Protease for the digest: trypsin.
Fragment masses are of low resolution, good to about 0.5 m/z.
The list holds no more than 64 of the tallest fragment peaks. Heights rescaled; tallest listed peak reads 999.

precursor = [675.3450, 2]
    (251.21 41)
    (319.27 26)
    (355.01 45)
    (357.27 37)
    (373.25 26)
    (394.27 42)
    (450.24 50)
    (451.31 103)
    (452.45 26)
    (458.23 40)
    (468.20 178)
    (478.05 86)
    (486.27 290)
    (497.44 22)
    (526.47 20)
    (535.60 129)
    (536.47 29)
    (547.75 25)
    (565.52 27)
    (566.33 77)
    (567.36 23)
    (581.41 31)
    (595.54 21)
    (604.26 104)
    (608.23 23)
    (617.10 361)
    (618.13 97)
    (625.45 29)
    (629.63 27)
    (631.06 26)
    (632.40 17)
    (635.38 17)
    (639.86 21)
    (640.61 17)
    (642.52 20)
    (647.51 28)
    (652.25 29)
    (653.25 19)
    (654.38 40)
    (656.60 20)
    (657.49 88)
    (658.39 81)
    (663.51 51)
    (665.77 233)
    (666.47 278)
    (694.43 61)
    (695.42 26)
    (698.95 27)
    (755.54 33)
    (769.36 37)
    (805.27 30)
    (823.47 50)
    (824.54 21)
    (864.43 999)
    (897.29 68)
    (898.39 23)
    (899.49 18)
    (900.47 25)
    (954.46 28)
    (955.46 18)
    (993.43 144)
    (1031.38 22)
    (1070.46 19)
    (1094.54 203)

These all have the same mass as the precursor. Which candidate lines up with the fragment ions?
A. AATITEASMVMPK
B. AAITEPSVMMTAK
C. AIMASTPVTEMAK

Best fit: B
Matched fragment ions of the b and y series: 7 for A, 15 for B and 2 for C.

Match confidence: 0.99
Labelled peaks:
y8 864.43
b5 486.27
precursor-H2O 2+ 666.47
y10 1094.54
b5-H2O 468.20
y9 993.43
y11 2+ 604.26
y4 450.24
a5 458.23
b8 769.36
b4 357.27
y5 581.41
b7-H2O 652.25
y3 319.27
y10 2+ 547.75
b9 900.47
y12 2+ 639.86